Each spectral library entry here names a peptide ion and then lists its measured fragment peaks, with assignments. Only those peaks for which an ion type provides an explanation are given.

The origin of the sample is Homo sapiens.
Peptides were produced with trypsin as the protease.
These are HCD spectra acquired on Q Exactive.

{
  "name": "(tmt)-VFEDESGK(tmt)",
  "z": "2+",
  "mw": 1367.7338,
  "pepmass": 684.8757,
  "MZ": [120.081, 230.170, 249.124, 277.118, 301.244, 329.239, 376.276, 392.146, 433.297, 448.314, 476.308, 520.330, 577.356, 605.351, 631.362, 649.373, 675.870, 720.378, 746.388, 764.401, 821.426, 849.421, 875.432, 893.443, 908.458, 918.442, 936.454, 993.477, 1022.502, 1040.512],
  "intensity": [5, 100, 1, 1, 33, 39, 12, 2, 13, 5, 14, 21, 6, 13, 5, 28, 7, 38, 1, 14, 5, 13, 3, 11, 3, 1, 8, 3, 2, 34],
  "ann": ["immonium F", "intact tag", "int(FE-CO)", "int(FE)", "a1+", "b1+", "y1+", "int(FED)", "y2+", "a2+", "b2+", "y3+", "a3+", "b3+", "y4-H2O+", "y4+", "prec-H2O++", "b4+", "y5-H2O+", "y5+", "a5+", "b5+", "y6-H2O+", "y6+", "a6+", "b6-H2O+", "b6+", "b7+", "y7-H2O+", "y7+"]
}
Assignment confidence: 99%

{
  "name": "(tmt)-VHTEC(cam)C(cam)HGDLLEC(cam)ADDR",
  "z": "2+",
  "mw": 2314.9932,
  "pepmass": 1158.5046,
  "MZ": [110.071, 112.087, 133.043, 157.108, 158.092, 175.119, 195.088, 230.170, 231.098, 239.114, 272.070, 273.120, 286.140, 290.081, 290.146, 298.097, 301.244, 310.115, 329.239, 347.102, 350.146, 368.156, 388.146, 405.173, 423.199, 438.303, 459.184, 466.298, 470.146, 476.210, 528.187, 539.351, 549.335, 567.346, 619.214, 636.241, 663.282, 663.784, 668.392, 696.389, 765.283, 828.426, 856.420, 878.366, 985.384, 988.455, 991.450, 1016.448, 1106.477, 1125.510, 1153.508, 1163.497, 1300.555, 1325.553],
  "intensity": [28, 4, 6, 3, 10, 69, 4, 100, 3, 10, 5, 11, 4, 3, 83, 4, 45, 11, 53, 5, 3, 3, 5, 7, 5, 11, 3, 29, 4, 6, 3, 4, 3, 8, 5, 21, 23, 32, 5, 14, 7, 4, 5, 6, 3, 6, 26, 4, 3, 4, 3, 10, 4, 5],
  "ann": ["immonium H", "immonium R-NH3", "immonium C(cam)", "y1-H2O+", "y1-NH3+", "y1+", "int(HG)", "intact tag", "int(TE)", "int(HT)", "int(EC(cam)-H2O)", "y2-NH3+", "int(GDL)", "int(EC(cam))", "y2+", "int(C(cam)H)", "a1+", "int(HGD)", "b1+", "int(C(cam)AD)", "int(HTE-H2O)", "int(HTE)", "y3-NH3+", "y3+", "int(HGDL)", "a2+", "y4-NH3+", "b2+", "int(C(cam)HGD)", "y4+", "int(HTEC(cam))", "a3+", "b3-H2O+", "b3+", "y5-NH3+", "y5+", "b9++", "b9++ isotope", "a4+", "b4+", "y6+", "a5+", "b5+", "y7+", "y16-H2O++", "a6+", "y8+", "b6+", "y9+", "a7+", "b7+", "y10+", "y11+", "b9+"]
}
Assignment confidence: 99%